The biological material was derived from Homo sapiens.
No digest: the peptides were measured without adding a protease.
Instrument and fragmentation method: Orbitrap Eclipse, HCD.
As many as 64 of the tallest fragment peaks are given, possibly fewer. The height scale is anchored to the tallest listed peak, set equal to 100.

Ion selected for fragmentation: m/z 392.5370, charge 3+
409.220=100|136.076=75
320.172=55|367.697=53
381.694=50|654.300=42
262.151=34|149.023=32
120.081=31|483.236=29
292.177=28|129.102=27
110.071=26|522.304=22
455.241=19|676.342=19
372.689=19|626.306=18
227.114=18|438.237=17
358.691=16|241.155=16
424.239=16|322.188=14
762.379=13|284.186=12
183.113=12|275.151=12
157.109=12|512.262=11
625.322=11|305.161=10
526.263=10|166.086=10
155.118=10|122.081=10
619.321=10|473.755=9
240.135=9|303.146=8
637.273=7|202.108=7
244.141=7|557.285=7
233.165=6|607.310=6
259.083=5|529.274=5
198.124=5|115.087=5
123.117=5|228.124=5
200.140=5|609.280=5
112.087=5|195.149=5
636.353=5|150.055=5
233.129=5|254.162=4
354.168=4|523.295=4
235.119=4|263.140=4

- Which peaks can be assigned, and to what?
  166.09 (y1 +F) | 322.19 (y2 +R) | 409.22 (y3 +S) | 522.30 (y4 +I) | 636.35 (y5 +N) | 320.17 (b2 +RY) | 483.24 (b3 +Y) | 654.30 (b5 +GN) | 305.16 (y2-NH3) | 619.32 (y5-NH3) | 676.34 (y6-NH3) | 303.15 (b2-NH3) | 637.27 (b5-NH3) | 292.18 (a2) | 455.24 (a3) | 626.31 (a5) | 244.14 (internal-SR) | 112.09 (Imm-R-NH3) | 120.08 (Imm-F) | 136.08 (Imm-Y)

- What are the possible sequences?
  RYYGNISRF
Posterior probability: 0.99
Competing matches: none

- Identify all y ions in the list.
  y1, y2, y3, y4 and y5.

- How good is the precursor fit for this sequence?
  The error is +0.7 ppm, given a calculated m/z of 392.5367.